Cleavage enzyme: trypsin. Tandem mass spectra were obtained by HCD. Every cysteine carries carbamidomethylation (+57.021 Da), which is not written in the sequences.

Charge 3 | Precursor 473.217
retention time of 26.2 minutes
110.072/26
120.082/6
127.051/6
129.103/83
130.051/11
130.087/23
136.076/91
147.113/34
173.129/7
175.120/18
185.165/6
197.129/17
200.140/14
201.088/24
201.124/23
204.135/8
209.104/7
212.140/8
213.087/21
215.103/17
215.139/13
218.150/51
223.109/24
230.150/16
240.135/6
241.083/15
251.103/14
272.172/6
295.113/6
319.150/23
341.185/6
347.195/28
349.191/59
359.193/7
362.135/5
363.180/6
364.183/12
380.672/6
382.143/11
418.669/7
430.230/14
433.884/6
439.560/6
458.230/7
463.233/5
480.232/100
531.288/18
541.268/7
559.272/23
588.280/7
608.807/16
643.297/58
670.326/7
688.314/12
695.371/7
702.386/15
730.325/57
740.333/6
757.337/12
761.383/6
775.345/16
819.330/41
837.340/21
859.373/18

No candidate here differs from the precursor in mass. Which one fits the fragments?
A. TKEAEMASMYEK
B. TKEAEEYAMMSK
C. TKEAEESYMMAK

Candidate C.

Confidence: 99%
Ions assigned: [(147.113, "y1"), (218.150, "y2"), (349.191, "y3"), (480.232, "y4"), (643.297, "y5"), (730.325, "y6"), (859.373, "y7"), (230.150, "b2"), (359.193, "b3"), (430.230, "b4"), (559.272, "b5"), (688.314, "b6"), (775.345, "b7"), (129.103, "y1-18"), (130.087, "y1-17"), (200.140, "y2-18"), (201.124, "y2-17"), (212.140, "b2-18"), (341.185, "b3-18"), (541.268, "b5-18"), (757.337, "b7-18"), (201.088, "EA internal"), (223.109, "SY-28 internal"), (251.103, "SY internal"), (295.113, "YM internal"), (382.143, "SYM internal"), (136.076, "imm(Y)")]